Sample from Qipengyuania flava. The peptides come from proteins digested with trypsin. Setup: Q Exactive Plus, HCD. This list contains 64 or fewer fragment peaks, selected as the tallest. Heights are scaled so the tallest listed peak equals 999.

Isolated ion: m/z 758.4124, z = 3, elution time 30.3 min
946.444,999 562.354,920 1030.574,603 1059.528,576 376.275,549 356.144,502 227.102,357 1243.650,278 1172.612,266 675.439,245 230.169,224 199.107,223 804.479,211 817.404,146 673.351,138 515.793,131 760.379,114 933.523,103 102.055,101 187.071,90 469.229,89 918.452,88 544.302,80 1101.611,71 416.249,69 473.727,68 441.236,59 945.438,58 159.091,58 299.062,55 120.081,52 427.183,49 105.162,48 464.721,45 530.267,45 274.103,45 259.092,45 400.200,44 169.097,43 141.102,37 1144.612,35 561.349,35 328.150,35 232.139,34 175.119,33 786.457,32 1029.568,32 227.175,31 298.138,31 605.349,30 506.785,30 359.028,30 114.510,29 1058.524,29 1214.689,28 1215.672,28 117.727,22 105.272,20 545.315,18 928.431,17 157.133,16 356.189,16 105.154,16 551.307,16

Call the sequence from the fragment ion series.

The precursor at m/z 758.4124, charge 3+, has a neutral mass of 2272.215 Da.

Starting from water plus a proton (19.018), the y series reads from the C-terminus:
y1 376.275: +357.257 = K(+229.16)
y2 562.354: +186.079 = W
y3 675.439: +113.085 = L/I
y4 804.479: +129.040 = E
y5 933.523: +129.044 = E
y6 1030.574: +97.051 = P
y7 1101.611: +71.037 = A
y8 1214.689: +113.078 = L/I
Delta mass, final y ion to intact peptide (MH+): 1058.53 = a gap that this step does not resolve

For the b series, read from the N-terminus and start from a proton (1.007):
b1 416.249: +415.242 = W with the terminal +229.16
b2 544.302: +128.053 = Q
b3 673.351: +129.049 = E
b4 760.379: +87.028 = S
b5 817.404: +57.025 = G
b6 946.444: +129.040 = E
b7 1059.528: +113.084 = L/I
b8 1172.612: +113.084 = L/I
b9 1243.650: +71.038 = A

The peptide that matches is [TMT6plex]-WQESGEILAPEEIWK[TMT6plex], with a calculated mass of 2272.215 Da. The steps do not tell L from I, so the letters chosen there are not shown by the ladders.

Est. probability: 0.99
What each peak is:
ion	m/z
immonium E	102.055
int AP-28	141.102
immonium W	159.091
int AP	169.097
int GE	187.071
int PE-28	199.107
int PE	227.102
int IL	227.175
intact tag	230.169
int EE	259.092
int ESG	274.103
int APE	298.138
int PEE	356.144
y1	376.275
b1	416.249
int APEE	427.183
int PEEI	469.229
y6-18^2	506.785
y6^2	515.793
b2	544.302
y7^2	551.307
y2	562.354
b3	673.351
y3	675.439
b4	760.379
y4	804.479
b5	817.404
a6	918.452
b6-18	928.431
y5	933.523
b6	946.444
y6	1030.574
b7	1059.528
y7	1101.611
a8	1144.612
b8	1172.612
y8	1214.689
b9	1243.650